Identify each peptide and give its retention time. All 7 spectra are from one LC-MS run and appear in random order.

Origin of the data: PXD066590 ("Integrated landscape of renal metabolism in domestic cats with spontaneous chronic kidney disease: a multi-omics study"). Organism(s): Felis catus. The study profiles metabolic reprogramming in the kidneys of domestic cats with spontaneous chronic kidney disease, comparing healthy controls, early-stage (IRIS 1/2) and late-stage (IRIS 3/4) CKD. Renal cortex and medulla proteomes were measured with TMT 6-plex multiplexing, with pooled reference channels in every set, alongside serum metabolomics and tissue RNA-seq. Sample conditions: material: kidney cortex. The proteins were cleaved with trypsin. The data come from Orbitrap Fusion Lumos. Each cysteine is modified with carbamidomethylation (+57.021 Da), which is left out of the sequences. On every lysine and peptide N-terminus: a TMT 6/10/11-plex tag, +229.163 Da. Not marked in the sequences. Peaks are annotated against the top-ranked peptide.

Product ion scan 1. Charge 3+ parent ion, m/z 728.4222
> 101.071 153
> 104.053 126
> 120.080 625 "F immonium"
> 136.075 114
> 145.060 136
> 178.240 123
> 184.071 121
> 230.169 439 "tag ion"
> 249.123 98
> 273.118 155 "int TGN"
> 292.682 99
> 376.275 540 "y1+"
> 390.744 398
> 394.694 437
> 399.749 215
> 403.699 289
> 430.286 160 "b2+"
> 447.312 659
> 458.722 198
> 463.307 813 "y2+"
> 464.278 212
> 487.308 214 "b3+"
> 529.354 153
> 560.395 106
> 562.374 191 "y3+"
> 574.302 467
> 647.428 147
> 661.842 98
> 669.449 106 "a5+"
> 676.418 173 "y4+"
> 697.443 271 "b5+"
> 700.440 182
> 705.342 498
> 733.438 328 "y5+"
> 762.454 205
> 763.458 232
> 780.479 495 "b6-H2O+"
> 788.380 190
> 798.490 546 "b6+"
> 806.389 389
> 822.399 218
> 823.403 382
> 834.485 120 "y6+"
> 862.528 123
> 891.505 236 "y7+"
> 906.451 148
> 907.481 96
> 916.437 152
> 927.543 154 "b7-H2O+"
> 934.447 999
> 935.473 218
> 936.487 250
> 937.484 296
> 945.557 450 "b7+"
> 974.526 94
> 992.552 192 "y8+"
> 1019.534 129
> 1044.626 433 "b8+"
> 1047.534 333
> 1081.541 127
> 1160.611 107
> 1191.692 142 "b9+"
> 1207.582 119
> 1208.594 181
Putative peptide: SIGPLTFVFTGTGNVSK [confident]
RT (min): 149.9

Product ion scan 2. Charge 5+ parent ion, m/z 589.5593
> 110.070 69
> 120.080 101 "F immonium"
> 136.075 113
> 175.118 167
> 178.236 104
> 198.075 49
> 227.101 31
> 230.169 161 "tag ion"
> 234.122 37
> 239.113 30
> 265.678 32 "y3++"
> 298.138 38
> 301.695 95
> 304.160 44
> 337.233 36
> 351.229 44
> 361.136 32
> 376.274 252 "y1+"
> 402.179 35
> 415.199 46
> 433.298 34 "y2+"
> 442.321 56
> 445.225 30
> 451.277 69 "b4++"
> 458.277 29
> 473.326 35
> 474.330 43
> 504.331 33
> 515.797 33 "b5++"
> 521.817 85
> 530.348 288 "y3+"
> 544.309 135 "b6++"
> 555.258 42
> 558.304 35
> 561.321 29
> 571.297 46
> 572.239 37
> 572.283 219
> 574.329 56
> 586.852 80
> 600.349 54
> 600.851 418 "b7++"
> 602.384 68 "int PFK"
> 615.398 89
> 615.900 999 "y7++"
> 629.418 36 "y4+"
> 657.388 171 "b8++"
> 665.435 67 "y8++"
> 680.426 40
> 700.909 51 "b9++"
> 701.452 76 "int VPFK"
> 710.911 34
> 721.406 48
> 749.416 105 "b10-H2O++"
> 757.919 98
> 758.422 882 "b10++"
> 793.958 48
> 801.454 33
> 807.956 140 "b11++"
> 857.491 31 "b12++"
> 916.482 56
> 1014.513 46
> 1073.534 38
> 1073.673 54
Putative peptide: KAQDEGLLSDVVPFKVPGK [confident]
RT (min): 128.2

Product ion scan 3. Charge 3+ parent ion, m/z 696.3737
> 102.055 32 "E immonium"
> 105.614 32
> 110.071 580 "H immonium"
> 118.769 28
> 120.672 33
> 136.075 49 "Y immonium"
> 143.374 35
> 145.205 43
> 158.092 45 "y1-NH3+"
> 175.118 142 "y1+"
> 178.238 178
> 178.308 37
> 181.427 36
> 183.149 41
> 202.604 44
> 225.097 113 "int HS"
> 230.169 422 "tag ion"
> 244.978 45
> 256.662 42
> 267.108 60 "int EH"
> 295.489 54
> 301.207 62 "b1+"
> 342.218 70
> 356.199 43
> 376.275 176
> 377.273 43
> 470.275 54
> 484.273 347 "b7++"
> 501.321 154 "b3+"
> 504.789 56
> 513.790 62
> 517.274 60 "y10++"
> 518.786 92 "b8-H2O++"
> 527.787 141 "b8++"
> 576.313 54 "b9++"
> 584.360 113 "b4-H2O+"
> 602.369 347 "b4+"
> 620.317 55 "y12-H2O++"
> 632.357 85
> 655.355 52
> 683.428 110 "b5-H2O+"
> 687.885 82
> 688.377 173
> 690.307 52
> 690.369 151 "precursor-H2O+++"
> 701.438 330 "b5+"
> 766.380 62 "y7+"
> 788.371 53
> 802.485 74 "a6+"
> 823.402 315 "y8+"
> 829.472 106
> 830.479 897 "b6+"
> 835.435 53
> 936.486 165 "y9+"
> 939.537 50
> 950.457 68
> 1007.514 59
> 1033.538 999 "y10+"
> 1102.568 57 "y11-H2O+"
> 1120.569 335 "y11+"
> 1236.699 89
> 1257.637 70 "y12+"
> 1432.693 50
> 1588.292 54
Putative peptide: ATVTVEHSPLGGNYASVR [confident]
RT (min): 54.0

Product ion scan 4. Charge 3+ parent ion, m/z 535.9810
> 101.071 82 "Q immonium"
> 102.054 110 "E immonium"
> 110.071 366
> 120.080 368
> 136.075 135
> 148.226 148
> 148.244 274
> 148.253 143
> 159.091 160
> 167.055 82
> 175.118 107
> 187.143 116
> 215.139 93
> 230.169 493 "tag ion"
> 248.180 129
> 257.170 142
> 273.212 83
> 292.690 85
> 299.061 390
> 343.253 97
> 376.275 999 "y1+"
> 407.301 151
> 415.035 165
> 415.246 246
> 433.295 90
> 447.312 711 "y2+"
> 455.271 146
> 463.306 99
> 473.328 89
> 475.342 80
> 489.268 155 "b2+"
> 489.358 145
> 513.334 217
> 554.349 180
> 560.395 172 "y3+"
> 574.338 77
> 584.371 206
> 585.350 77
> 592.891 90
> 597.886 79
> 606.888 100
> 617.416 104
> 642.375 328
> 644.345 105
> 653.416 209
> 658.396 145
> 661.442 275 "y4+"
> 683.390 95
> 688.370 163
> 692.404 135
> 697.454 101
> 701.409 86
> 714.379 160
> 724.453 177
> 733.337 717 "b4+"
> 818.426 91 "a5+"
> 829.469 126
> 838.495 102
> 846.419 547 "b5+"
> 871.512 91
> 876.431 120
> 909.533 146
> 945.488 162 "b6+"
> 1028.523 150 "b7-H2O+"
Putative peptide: MQEDLVTLAK [confident]
RT (min): 117.5

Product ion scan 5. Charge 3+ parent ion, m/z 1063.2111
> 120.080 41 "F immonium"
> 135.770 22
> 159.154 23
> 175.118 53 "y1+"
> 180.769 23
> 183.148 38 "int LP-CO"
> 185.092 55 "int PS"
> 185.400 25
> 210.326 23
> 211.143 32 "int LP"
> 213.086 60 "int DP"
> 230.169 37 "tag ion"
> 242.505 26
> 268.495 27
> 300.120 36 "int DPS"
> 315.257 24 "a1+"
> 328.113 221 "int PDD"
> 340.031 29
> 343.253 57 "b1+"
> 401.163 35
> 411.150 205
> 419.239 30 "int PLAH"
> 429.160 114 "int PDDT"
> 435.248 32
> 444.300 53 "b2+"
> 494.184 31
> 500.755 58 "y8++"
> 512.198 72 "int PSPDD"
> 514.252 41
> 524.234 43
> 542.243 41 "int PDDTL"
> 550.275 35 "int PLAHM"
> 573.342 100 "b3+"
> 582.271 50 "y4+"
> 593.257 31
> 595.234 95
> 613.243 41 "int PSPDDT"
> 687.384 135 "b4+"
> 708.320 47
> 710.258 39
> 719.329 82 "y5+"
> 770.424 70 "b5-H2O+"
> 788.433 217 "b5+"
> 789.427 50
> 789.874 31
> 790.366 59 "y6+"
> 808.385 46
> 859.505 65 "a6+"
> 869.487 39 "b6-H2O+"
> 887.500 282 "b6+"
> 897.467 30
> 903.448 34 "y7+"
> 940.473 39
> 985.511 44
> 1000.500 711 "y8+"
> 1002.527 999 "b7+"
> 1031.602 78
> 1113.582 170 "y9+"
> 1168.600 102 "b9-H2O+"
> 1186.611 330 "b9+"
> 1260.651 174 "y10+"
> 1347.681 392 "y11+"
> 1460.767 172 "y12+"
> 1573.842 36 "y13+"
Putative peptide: ITENTVDPSPDDTLISFLPLAHMFER [confident]
RT (min): 162.9

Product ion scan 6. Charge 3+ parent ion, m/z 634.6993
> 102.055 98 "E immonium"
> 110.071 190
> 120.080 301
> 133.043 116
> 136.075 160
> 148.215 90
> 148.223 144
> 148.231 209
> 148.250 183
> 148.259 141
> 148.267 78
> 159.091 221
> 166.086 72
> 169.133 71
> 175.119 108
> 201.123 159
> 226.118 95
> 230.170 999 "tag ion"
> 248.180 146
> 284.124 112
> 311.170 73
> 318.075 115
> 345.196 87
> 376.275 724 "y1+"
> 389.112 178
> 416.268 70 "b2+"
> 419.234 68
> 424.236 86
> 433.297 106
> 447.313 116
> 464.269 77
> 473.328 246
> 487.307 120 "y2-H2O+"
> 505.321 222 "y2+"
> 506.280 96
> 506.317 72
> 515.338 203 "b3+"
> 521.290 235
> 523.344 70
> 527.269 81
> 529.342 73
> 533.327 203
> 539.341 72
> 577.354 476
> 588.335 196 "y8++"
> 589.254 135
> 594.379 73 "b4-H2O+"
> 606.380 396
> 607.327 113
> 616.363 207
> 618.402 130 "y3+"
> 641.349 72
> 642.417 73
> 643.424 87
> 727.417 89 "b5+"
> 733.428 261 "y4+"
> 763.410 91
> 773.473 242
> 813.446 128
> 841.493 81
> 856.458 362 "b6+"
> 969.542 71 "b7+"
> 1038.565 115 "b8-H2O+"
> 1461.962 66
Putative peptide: VSVPDEISIDLEK [confident]
RT (min): 138.3

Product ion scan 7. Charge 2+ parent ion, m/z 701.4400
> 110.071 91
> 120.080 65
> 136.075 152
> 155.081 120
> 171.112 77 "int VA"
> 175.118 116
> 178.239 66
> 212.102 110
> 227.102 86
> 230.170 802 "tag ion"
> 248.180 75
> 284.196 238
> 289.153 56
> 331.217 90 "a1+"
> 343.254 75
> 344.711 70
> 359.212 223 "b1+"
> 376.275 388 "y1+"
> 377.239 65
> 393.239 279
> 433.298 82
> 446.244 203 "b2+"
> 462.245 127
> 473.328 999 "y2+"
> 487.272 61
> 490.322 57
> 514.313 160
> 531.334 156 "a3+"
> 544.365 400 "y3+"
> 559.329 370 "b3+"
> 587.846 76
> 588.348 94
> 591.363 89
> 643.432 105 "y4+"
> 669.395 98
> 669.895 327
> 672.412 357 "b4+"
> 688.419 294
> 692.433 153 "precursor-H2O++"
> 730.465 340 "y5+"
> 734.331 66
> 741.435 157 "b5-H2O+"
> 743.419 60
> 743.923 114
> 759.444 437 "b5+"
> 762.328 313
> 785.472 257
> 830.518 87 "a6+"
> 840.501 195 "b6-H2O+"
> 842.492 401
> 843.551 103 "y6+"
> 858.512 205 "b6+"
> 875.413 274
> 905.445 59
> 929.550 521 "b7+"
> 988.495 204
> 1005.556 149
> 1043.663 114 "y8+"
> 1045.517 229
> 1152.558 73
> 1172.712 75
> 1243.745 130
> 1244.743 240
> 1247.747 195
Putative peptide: ESLLSVAPK [confident]
RT (min): 96.6